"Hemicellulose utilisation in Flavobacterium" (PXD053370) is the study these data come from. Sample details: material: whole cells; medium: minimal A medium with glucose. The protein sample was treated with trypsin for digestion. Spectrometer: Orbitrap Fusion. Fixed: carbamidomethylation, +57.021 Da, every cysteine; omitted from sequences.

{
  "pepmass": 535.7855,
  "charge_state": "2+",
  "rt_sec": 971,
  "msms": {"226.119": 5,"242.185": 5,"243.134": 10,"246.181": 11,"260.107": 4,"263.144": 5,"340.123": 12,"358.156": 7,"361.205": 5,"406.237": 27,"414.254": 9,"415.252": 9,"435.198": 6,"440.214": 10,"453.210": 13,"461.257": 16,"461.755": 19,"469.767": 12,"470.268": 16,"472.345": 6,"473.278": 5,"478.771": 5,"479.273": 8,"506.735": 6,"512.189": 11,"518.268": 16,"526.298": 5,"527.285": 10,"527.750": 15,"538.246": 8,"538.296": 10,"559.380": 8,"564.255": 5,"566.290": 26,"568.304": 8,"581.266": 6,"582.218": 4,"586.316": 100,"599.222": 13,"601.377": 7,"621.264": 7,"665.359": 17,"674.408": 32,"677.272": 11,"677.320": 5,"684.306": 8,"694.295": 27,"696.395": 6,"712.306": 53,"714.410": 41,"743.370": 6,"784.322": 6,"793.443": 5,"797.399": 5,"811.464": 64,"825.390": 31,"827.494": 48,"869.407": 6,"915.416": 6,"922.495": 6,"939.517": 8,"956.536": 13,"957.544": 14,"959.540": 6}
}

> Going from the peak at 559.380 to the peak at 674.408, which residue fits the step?
Delta = 115.028; match: aspartate (D) (residue mass 115.027).

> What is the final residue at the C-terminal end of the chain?
Lysine, written K.

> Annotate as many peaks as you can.
246.181  y2 +VK
472.345  y4 +LI
559.380  y5 +S
674.408  y6 +D
811.464  y7 +H
406.237  y7 2+
939.517  y8 +Q
470.268  y8 2+
260.107  b2 +MQ
512.189  b4 +HD
599.222  b5 +S
712.306  b6 +L
825.390  b7 +I
793.443  y7-H2O
922.495  y8-NH3
461.257  y8-H2O 2+
461.755  y8-NH3 2+
694.295  b6-H2O
797.399  a7
340.123  HDS internal
453.210  HDSL internal

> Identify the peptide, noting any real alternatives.
1) MQHDSLIVK [very strong, 99%]
Apparently also in the isolation window: IEIKPQVDK [z=2] - b2 243.134, y3 361.205, y5 586.316, y6 714.410, y7 827.494, y8 956.536